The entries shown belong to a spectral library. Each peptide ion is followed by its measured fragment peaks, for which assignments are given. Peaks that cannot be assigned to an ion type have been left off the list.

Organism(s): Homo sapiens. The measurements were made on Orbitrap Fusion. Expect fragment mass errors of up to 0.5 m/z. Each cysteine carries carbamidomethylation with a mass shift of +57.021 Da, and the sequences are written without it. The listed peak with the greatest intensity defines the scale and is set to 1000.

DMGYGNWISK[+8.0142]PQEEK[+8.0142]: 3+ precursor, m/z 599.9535
  MZ=155.06|INT=263 [y(1)]
  MZ=159.06|INT=459 [imm. W]
  MZ=219.08|INT=1000 [a(2)]
  MZ=229.07|INT=94 [b(2)-H2O]
  MZ=247.05|INT=256 [b(2)]
  MZ=266.14|INT=123 [y(2)-H2O]
  MZ=284.18|INT=178 [y(2)]
  MZ=304.08|INT=137 [b(3)]
  MZ=395.18|INT=94 [y(3)-H2O]
  MZ=620.45|INT=153 [b(11)-H2O++]
  MZ=638.31|INT=952 [y(5)]
  MZ=639.30|INT=253 [y(5) isotope]
  MZ=666.52|INT=194 [y(11)++]
  MZ=756.38|INT=222 [y(6)-H2O]
  MZ=774.43|INT=146 [y(6)]
  MZ=776.51|INT=210 [y(13)++]
  MZ=861.43|INT=649 [y(7)]
  MZ=862.39|INT=217 [y(7) isotope]
  MZ=974.47|INT=418 [y(8)]
  MZ=975.43|INT=184 [y(8) isotope]
  MZ=1160.53|INT=131 [b(10) or y(9)]
Confidence in the match: almost certain, 99%

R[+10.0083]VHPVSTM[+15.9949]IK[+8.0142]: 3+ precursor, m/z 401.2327
  MZ=110.22|INT=327 [imm. H]
  MZ=137.09|INT=583 [y(1)-H2O]
  MZ=155.09|INT=369 [y(1)]
  MZ=202.16|INT=115 [b(3)++]
  MZ=238.20|INT=237 [a(2)]
  MZ=248.15|INT=72 [b(2)-H2O]
  MZ=266.15|INT=283 [b(2)]
  MZ=268.17|INT=128 [y(2)]
  MZ=300.21|INT=182 [b(5)++]
  MZ=343.80|INT=74 [b(6)++]
  MZ=375.27|INT=458 [a(3)]
  MZ=385.26|INT=510 [b(3)-H2O or b(7)-H2O++]
  MZ=403.26|INT=1000 [b(3)]
  MZ=404.26|INT=155 [b(3) isotope]
  MZ=415.33|INT=71 [y(3)]
  MZ=603.36|INT=253 [y(5)]
  MZ=702.43|INT=96 [y(6)]
Confidence in the match: almost certain, 99%

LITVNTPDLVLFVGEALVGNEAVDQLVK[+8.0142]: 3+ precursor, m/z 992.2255
  MZ=199.19|INT=202 [a(2)]
  MZ=227.16|INT=183 [b(2)]
  MZ=254.22|INT=125 [y(2)]
  MZ=310.25|INT=154 [b(3)-H2O]
  MZ=328.19|INT=160 [b(3)]
  MZ=367.25|INT=117 [y(3)]
  MZ=409.30|INT=118 [b(4)-H2O]
  MZ=478.28|INT=107 [y(4)-NH3]
  MZ=495.36|INT=205 [y(4)]
  MZ=590.56|INT=340 [y(11)++ or b(11)++]
  MZ=610.43|INT=308 [y(5)]
  MZ=611.43|INT=126 [y(5) isotope]
  MZ=624.38|INT=120 [b(6)-H2O]
  MZ=642.40|INT=109 [b(6)]
  MZ=664.12|INT=311 [b(12)++]
  MZ=709.48|INT=129 [y(6)]
  MZ=780.48|INT=250 [y(7)]
  MZ=781.48|INT=104 [y(7) isotope]
  MZ=909.46|INT=148 [y(8)]
  MZ=967.56|INT=102 [b(9)]
  MZ=1023.56|INT=273 [y(9)]
  MZ=1024.55|INT=158 [y(9) isotope]
  MZ=1048.57|INT=142 [b(10)-H2O]
  MZ=1049.55|INT=157 [b(10)-NH3]
  MZ=1063.52|INT=126 [y(10)-NH3]
  MZ=1066.58|INT=289 [b(10)]
  MZ=1067.59|INT=219 [b(10) isotope]
  MZ=1080.58|INT=1000 [y(10)]
  MZ=1081.57|INT=742 [y(10) isotope]
  MZ=1161.68|INT=150 [b(11)-H2O or y(11)-H2O]
  MZ=1162.62|INT=198 [b(11)-NH3 or y(11)-NH3]
  MZ=1179.58|INT=647 [y(11)]
  MZ=1292.64|INT=229 [y(12)]
  MZ=1293.66|INT=186 [y(12) isotope]
  MZ=1363.73|INT=109 [y(13)]
  MZ=1364.74|INT=101 [y(13) isotope]
  MZ=1549.74|INT=112 [y(15)]
  MZ=1550.71|INT=123 [y(15) isotope]
Confidence in the match: almost certain, 99%

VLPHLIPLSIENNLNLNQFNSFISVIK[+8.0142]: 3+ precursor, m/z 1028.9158
  MZ=185.11|INT=282 [a(2)]
  MZ=213.12|INT=230 [b(2)]
  MZ=268.17|INT=575 [y(2)]
  MZ=367.21|INT=204 [y(3)]
  MZ=447.21|INT=220 [b(4)]
  MZ=454.28|INT=724 [y(4)]
  MZ=455.27|INT=207 [y(4) isotope]
  MZ=560.33|INT=551 [b(5)]
  MZ=567.36|INT=314 [y(5)]
  MZ=673.44|INT=1000 [b(6)]
  MZ=674.44|INT=488 [b(6) isotope]
  MZ=714.41|INT=218 [y(6)]
  MZ=721.17|INT=207 [b(13)++]
  MZ=801.42|INT=257 [y(7)]
  MZ=883.53|INT=251 [b(8)]
  MZ=897.46|INT=228 [y(8)-H2O]
  MZ=915.50|INT=407 [y(8)]
  MZ=916.57|INT=184 [y(8) isotope]
  MZ=970.62|INT=257 [b(9)]
  MZ=1062.54|INT=477 [y(9)]
  MZ=1063.47|INT=356 [y(9) isotope]
  MZ=1190.52|INT=277 [y(10)]
  MZ=1212.63|INT=243 [b(11)]
  MZ=1304.60|INT=737 [y(11)]
  MZ=1305.61|INT=331 [y(11) isotope]
  MZ=1417.72|INT=241 [y(12)]
  MZ=1531.71|INT=343 [y(13)]
  MZ=1532.74|INT=340 [y(13) isotope]
Confidence in the match: almost certain, 99%

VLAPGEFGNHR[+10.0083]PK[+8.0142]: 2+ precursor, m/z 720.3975
  MZ=137.10|INT=1000 [y(1)-H2O]
  MZ=155.07|INT=265 [y(1)]
  MZ=185.15|INT=420 [a(2)]
  MZ=213.15|INT=603 [b(2)]
  MZ=252.11|INT=205 [y(2)]
  MZ=266.13|INT=151 [b(3)-H2O]
  MZ=284.09|INT=289 [b(3)]
  MZ=418.27|INT=89 [y(3)]
  MZ=501.94|INT=116 [y(8)++]
  MZ=530.45|INT=243 [y(9)++]
  MZ=539.28|INT=87 [a(6)]
  MZ=555.31|INT=125 [y(4)]
  MZ=567.27|INT=126 [b(6)]
  MZ=578.75|INT=735 [y(10)++]
  MZ=614.39|INT=391 [y(11)++]
  MZ=669.24|INT=95 [y(5)]
  MZ=670.84|INT=119 [y(12)++]
  MZ=726.43|INT=233 [y(6)]
  MZ=873.48|INT=309 [y(7)]
  MZ=874.38|INT=95 [y(7) isotope]
  MZ=1059.46|INT=324 [y(9)]
  MZ=1060.47|INT=150 [y(9) isotope]
  MZ=1156.53|INT=675 [y(10)]
  MZ=1157.56|INT=364 [y(10) isotope]
  MZ=1227.62|INT=180 [y(11)]
Confidence in the match: almost certain, 99%